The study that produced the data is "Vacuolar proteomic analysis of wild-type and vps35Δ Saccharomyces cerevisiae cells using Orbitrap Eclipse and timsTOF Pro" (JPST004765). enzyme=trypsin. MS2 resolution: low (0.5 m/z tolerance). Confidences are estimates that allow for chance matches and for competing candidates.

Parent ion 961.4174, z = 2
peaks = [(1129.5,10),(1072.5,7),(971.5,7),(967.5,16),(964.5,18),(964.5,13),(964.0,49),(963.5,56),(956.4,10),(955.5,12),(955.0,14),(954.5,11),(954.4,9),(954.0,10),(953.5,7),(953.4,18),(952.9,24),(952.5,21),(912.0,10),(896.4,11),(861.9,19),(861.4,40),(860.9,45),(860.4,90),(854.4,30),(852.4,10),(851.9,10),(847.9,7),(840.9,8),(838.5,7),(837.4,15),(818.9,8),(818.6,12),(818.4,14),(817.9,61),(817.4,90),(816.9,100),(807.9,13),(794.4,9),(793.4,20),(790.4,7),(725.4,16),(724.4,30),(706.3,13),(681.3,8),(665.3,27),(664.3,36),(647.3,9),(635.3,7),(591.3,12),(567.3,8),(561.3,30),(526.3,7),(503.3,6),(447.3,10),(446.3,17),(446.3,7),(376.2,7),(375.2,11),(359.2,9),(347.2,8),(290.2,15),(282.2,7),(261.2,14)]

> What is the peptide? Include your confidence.
MASPNYEYEIYDANNK
ID confidence: 99%
Also possible: none found

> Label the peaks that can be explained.
261.2: y2, 290.2: b3, 359.2: a4, 375.2: y3, 446.3: y4, 561.3: y5, 647.3: b6-17, 664.3: b6, 706.3: y6-18, 724.4: y6, 725.4: y6 13C, 793.4: b7, 794.4: b7 13C, 816.9: y13^2, 837.4: y7, 838.5: y7 13C, 860.4: y14^2, 952.5: prec-18^2, 1129.5: y9

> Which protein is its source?
Aminopeptidase Y (APE3, P37302), residues 389 to 404.

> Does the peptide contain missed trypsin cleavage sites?
Zero missed sites.

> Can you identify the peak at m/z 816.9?
That peak, m/z 816.9, is y13^2: the last 13 residues (PNYEYEIYDANNK), charge 2+.

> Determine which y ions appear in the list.
y2, y3, y4, y5, y6, y7, y9, y13 and y14.